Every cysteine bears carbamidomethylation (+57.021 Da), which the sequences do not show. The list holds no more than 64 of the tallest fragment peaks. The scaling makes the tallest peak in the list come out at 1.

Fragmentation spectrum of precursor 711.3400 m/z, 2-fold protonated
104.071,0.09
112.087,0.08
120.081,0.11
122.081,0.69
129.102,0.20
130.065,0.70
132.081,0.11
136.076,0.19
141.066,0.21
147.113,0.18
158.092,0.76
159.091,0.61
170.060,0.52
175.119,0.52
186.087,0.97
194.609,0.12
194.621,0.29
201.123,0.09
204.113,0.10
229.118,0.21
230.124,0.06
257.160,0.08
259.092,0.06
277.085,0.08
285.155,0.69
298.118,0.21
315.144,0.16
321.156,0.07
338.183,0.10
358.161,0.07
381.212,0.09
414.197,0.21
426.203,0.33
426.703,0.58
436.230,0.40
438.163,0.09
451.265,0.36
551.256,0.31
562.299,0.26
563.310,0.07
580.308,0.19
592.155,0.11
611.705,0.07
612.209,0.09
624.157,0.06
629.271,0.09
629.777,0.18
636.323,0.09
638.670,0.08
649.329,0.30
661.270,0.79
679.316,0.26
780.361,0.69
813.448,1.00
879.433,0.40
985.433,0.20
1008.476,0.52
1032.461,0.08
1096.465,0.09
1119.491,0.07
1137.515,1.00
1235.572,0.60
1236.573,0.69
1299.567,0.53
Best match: NAVEEVTQN[+0.9840]NFR
ID confidence: high
Close rivals: none in contention
Mods: deamidation on N9
Chemical formula: C59H92N18O23
Calculated mass: 1420.6583 Da
Backbone bonds with an ion: 9 of 11
Protein: Inter-alpha-trypsin inhibitor heavy chain H4 (ITIH4, Q14624)
Precursor neutral mass: 1420.665 Da
Fragment ions: 175.119 [y1 +R] | 436.230 [y3 +NF] | 551.256 [y4 +N[+0.9840]] | 679.316 [y5 +Q] | 780.361 [y6 +T] | 879.433 [y7 +V] | 1008.476 [y8 +E] | 1137.515 [y9 +E] | 1236.573 [y10 +V] | 186.087 [b2 +NA] | 285.155 [b3 +V] | 414.197 [b4 +E] | 158.092 [a2] | 257.160 [a3] | 358.161 [int VEE] | 112.087 [imm(R-NH3)] | 120.081 [imm(F)]

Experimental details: Source organism: Homo sapiens. Experimental condition: extract: depleted plasma, basic reversed-phase peptide fraction; fraction: 2. Fragmentation was carried out by HCD.